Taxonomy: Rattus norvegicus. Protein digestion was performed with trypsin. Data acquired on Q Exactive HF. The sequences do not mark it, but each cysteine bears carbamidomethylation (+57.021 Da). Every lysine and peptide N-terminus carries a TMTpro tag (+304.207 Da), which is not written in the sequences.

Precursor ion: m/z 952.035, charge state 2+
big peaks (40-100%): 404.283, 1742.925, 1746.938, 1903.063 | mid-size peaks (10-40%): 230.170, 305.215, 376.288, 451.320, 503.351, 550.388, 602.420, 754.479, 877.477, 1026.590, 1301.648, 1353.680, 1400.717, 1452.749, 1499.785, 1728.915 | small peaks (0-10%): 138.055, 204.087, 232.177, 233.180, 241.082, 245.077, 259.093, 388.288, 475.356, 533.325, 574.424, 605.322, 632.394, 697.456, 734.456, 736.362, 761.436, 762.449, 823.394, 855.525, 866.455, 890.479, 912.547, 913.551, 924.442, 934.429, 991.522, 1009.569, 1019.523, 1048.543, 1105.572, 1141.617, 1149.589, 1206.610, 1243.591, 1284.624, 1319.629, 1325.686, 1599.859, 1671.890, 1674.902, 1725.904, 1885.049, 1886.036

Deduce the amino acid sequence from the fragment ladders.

Neutral precursor mass: 1902.055 Da, from m/z 952.035 at charge 2+.

From a start of water plus a proton (19.018), the y ions read from the C-terminal end:
y1 451.320: +432.302 = K(+304.21)
y2 550.388: +99.068 = V
y3 697.456: +147.068 = F
y4 754.479: +57.023 = G
y5 855.525: +101.046 = T
y6 912.547: +57.022 = G
y7 1026.590: +114.043 = N
y8 1141.617: +115.027 = D
y9 1301.648: +160.031 = C(+57.02)
y10 1400.717: +99.069 = V
y11 1499.785: +99.068 = V
From the final y ion to the whole peptide (MH+): 403.28 = V with the terminal +304.21

b series read N-terminus first; origin at a proton (1.007):
b1 404.283: +403.276 = V with the terminal +304.21
b2 503.351: +99.068 = V
b3 602.420: +99.069 = V
b4 762.449: +160.029 = C(+57.02)
b5 877.477: +115.028 = D
b6 991.522: +114.045 = N
b7 1048.543: +57.021 = G
b8 1149.589: +101.046 = T
b9 1206.610: +57.021 = G
b10 1353.680: +147.070 = F
b11 1452.749: +99.069 = V
The last b ion falls 432.30 short of MH+ minus water, which corresponds to K(+304.21)

The match is the peptide VVVCDNGTGFVK. Its calculated mass is 1902.053 Da.

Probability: 99%
What each peak is: {"y1": 451.32, "y2": 550.39, "y3": 697.46, "y4": 754.48, "y5": 855.53, "y6": 912.55, "y7": 1026.59, "y8": 1141.62, "y9": 1301.65, "y10": 1400.72, "y11": 1499.79, "b1": 404.28, "b2": 503.35, "b3": 602.42, "b4": 762.45, "b5": 877.48, "b6": 991.52, "b7": 1048.54, "b8": 1149.59, "b9": 1206.61, "b10": 1353.68, "b11": 1452.75, "y7-NH3": 1009.57, "y9-NH3": 1284.62, "a1": 376.29, "a2": 475.36, "a3": 574.42, "a4": 734.46, "a10": 1325.69, "p": 1903.06, "whole tag": 305.22, "y6 iso1": 913.55}